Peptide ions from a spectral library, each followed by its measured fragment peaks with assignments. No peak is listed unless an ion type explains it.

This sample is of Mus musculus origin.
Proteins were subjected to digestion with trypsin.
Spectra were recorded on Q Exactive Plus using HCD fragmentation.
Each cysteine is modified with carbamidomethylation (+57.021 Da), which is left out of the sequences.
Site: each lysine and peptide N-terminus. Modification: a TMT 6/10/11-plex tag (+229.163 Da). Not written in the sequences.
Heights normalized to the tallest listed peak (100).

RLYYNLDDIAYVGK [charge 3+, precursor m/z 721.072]
136.0754=36 imm. Y,207.1123=6 AY-CO internal,230.1695=34 intact tag,235.1070=4 AY internal,
376.2744=23 y1,433.2960=62 y2,470.2646=12 b5^2,526.8063=3 b6^2,
532.3643=34 y3,584.3199=24 b7^2,632.8279=4 b8-H2O^2,633.3240=5 b8-NH3^2,
641.8330=100 b8^2,645.3901=7 b3-NH3,695.4265=22 y4,698.3752=15 b9^2,
733.8928=16 b10^2,766.4635=18 y5,808.4557=4 b4-NH3,879.5472=3 y6,
922.4922=5 b5-NH3,1167.6371=3 b7,1265.6327=3 b8-NH3,1282.6591=13 b8
Confidence: 99%